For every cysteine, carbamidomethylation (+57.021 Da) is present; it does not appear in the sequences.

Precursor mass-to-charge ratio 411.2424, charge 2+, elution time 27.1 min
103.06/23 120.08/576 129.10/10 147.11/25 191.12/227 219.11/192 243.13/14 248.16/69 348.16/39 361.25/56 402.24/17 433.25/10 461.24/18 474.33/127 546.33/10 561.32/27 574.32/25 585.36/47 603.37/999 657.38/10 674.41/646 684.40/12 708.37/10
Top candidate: FAELLTK, probability 50% or FAEILTK, probability 50%
Assignments (top candidate): y5 at 603.37, y6 at 674.41, imm F at 120.08, a2 at 191.12, b2 at 219.11, y4 at 474.33, y2 at 248.16, y3 at 361.25, y5-H2O at 585.36, b3 at 348.16, y1 at 147.11, b5 at 574.32, b4 at 461.24, precursor-H2O 2+ at 402.24, internal-EL at 243.13, a5 at 546.33, y6-NH3 at 657.38

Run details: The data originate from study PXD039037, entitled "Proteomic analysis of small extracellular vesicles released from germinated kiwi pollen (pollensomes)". Source organism: Actinidia chinensis. Recorded for this sample: material: extracellular vesicles from pollen; treatment: germinated pollen; medium: germination medium (10% sucrose, boric acid, calcium nitrate). The peptides result from digestion with trypsin. Acquisition instrument: TripleTOF 6600.